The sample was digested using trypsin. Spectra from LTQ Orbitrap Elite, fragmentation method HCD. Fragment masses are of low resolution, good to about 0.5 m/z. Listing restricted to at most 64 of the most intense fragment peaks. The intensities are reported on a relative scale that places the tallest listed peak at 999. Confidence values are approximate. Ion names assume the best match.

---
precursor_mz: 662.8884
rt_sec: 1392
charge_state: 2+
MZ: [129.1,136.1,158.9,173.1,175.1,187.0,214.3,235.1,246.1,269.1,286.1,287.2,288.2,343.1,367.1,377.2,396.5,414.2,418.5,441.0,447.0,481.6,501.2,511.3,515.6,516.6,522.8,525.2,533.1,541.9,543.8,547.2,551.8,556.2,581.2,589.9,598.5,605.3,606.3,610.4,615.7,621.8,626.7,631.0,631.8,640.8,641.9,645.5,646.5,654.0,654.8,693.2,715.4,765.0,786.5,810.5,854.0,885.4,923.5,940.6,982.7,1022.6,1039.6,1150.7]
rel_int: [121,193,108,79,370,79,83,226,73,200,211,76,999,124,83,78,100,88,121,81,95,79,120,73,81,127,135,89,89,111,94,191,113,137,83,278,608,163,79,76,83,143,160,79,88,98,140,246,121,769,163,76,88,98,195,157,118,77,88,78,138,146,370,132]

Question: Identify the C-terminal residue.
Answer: Arginine, symbol R.

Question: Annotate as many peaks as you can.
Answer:
mz,ion
175.1,y1 +R
715.4,y6
786.5,y7 +A
885.4,y8 +V
982.7,y9 +P
1039.6,y10 +G
598.5,y11++ +R
286.1,b2 +ER
343.1,b3 +G
610.4,b6 +PVA
810.5,b8 +TV
923.5,b9 +L
1022.6,b10 +V
1150.7,b11 +Q
269.1,b2-NH3
511.3,a5
654.0,p-H2O++

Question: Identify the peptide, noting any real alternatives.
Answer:
#1 ERGPVATVLVQR, secure

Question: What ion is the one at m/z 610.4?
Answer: m/z 610.4 corresponds to b6, i.e. the first 6 residues (ERGPVA), charge 1+.

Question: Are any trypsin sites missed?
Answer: The enzyme failed to cut after R2, giving a count of 1.

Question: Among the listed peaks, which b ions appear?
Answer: b2, b3, b6, b8, b9, b10 and b11.

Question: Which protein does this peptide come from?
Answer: Translation initiation factor IF-2 (infB, B8I6E7, Ruminiclostridium cellulolyticum), residues 851 to 862.